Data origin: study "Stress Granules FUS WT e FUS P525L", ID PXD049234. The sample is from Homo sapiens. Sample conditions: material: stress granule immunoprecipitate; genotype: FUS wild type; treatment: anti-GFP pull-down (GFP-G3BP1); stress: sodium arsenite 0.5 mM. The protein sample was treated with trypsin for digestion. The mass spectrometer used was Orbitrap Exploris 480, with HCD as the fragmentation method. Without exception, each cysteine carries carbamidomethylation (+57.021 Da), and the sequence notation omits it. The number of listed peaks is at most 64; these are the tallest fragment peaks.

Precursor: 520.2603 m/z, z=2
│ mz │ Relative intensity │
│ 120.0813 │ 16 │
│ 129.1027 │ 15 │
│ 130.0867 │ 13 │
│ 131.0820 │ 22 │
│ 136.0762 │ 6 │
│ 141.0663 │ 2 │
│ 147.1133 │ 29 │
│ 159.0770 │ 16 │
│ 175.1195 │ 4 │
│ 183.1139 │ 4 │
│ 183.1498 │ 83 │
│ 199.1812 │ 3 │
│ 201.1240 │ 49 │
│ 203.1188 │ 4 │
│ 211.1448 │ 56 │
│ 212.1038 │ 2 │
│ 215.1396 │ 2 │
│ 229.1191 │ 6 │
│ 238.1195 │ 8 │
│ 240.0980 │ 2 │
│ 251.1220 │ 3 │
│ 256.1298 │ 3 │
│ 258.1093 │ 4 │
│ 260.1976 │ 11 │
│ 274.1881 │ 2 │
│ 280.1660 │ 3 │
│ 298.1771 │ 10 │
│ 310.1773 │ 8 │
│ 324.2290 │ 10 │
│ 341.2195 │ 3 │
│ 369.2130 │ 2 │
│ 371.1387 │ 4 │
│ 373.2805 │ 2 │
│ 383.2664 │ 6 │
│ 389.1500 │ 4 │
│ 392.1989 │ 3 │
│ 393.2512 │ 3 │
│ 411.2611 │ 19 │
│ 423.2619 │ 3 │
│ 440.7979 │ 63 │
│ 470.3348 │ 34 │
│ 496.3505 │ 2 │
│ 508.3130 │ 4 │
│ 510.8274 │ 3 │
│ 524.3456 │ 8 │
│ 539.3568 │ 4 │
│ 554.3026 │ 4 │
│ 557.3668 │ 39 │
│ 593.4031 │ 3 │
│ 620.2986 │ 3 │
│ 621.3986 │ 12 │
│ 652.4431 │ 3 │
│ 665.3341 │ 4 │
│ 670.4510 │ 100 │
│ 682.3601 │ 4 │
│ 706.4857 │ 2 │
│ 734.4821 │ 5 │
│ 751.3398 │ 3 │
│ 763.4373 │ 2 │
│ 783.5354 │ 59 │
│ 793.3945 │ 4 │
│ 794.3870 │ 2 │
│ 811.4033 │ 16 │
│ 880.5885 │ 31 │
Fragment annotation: 147.1133 y1, 310.1773 y2, 423.2619 y3, 554.3026 y4, 682.3601 y5, 811.4033 y6, 229.1191 b2, 129.1027 y1-H2O, 130.0867 y1-NH3, 665.3341 y5-NH3, 793.3945 y6-H2O, 201.1240 a2, 136.0762 imm. Y
Assignment: DLEQMLYK
Assignment confidence: 0.99
Could also be: none in contention
Backbone bonds with an ion: 6 of 7
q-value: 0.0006
Precursor neutral mass: 1038.506 Da
Probably mixed in: GTPLISPLIK, 2+, precursor 519.83. Ions: 159.0770 b2, 256.1298 b3, 260.1976 y2, 369.2130 b4, 373.2805 y3, 470.3348 y4, 557.3668 y5, 670.4510 y6, 783.5354 y7, 880.5885 y8